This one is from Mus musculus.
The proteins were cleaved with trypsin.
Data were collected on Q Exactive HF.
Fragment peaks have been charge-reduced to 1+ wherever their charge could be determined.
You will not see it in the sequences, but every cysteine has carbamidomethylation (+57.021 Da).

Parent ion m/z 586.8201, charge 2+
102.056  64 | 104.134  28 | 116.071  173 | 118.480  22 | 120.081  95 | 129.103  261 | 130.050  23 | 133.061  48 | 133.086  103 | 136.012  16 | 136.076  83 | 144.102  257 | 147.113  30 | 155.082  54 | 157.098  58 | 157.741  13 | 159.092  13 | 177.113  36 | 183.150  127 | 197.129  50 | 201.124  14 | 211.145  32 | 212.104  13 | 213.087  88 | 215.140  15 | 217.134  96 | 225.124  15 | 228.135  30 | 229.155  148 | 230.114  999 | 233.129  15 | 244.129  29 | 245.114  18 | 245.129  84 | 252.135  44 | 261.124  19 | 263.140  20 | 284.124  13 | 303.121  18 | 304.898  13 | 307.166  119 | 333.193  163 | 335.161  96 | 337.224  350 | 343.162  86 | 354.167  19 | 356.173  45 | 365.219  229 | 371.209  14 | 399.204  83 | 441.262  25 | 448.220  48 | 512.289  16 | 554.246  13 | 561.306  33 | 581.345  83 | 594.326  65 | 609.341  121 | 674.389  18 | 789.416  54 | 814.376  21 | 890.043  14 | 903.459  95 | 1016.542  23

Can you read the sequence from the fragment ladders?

Converting the precursor at m/z 586.8201 (2+) to neutral mass gives 1171.626 Da.

y series read C-terminus first; origin at water plus a proton (19.018):
y1 147.113: +128.095 = K
y2 333.193: +186.080 = W
y3 448.220: +115.027 = D
y4 561.306: +113.086 = L/I
y5 674.389: +113.083 = L/I
y6 789.416: +115.027 = D
y7 903.459: +114.043 = N
y8 1016.542: +113.083 = L/I
Whole peptide (MH+) minus the last y ion: 156.09 = possibly R, or G + V (order not shown)

Reading, N- to C-terminus: <gap 156.09>LNDLLDWK (unresolved stretches are given as masses). Leu and Ile weigh the same, so both are written L.

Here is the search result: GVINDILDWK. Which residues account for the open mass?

The gap of 156.09 is GV, calculated 156.090.
Whole peptide: calculated 1171.624 Da, measured 1171.626.

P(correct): 99%
What each peak is: 129.103 -> a2+, 147.113 -> y1+, 157.098 -> b2+, 159.092 -> Imm-W, 333.193 -> y2+, 448.220 -> y3+, 561.306 -> y4+, 594.326 -> b6-H2O+, 674.389 -> y5+, 789.416 -> y6+, 903.459 -> y7+, 1016.542 -> y8+